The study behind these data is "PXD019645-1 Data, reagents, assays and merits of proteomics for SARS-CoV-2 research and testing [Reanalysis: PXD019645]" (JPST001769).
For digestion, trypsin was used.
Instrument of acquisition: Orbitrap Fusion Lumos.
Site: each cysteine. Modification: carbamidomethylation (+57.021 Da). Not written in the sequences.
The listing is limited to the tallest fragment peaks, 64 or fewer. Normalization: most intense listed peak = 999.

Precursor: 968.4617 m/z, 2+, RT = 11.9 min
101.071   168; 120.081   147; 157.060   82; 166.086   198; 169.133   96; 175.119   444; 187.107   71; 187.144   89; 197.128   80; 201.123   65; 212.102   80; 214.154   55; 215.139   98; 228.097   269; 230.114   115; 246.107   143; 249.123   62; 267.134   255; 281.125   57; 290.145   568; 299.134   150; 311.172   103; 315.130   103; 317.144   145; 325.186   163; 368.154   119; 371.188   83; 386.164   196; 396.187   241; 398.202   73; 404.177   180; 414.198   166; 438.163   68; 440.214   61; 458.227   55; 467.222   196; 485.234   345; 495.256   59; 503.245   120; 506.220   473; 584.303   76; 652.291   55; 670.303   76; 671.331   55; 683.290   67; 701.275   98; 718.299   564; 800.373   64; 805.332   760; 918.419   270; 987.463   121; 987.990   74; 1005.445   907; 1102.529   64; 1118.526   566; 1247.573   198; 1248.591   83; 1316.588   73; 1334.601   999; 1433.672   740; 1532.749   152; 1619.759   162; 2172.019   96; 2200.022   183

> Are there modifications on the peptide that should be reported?
No, nothing to report.

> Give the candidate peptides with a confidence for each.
{"SSAASVVSEISLSPDTDDR": "firm"}

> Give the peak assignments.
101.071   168 ?; 120.081   147 ?; 157.060   82 b2-H2O; 166.086   198 ?; 169.133   96 ?; 175.119   444 y1; 187.107   71 internal-SV; 187.144   89 ?; 197.128   80 ?; 201.123   65 internal-IS; 212.102   80 internal-SAA-H2O; 214.154   55 ?; 215.139   98 ?; 228.097   269 b3-H2O; 230.114   115 internal-SAA; 246.107   143 b3; 249.123   62 ?; 267.134   255 ?; 281.125   57 ?; 290.145   568 y2; 299.134   150 b4-H2O; 311.172   103 ?; 315.130   103 ?; 317.144   145 b4; 325.186   163 ?; 368.154   119 ?; 371.188   83 ?; 386.164   196 b5-H2O; 396.187   241 ?; 398.202   73 ?; 404.177   180 b5; 414.198   166 ?; 438.163   68 ?; 440.214   61 ?; 458.227   55 ?; 467.222   196 ?; 485.234   345 b6-H2O; 495.256   59 ?; 503.245   120 b6; 506.220   473 y4; 584.303   76 b7-H2O; 652.291   55 ?; 670.303   76 ?; 671.331   55 b8-H2O; 683.290   67 ?; 701.275   98 y6-NH3; 718.299   564 y6; 800.373   64 b9-H2O; 805.332   760 y7; 918.419   270 y8; 987.463   121 ?; 987.990   74 ?; 1005.445   907 y9; 1102.529   64 ?; 1118.526   566 y10; 1247.573   198 y11; 1248.591   83 ?; 1316.588   73 y12-H2O; 1334.601   999 y12; 1433.672   740 y13; 1532.749   152 y14; 1619.759   162 y15; 2172.019   96 ?; 2200.022   183 ?

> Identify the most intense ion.
The peak at m/z 1334.601 is y12: the last 12 residues (SEISLSPDTDDR), charge 1+.

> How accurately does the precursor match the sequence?
+1.0 ppm, based on a calculated m/z of 968.4607.

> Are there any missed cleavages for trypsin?
There are none.

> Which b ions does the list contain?
b3, b4, b5 and b6.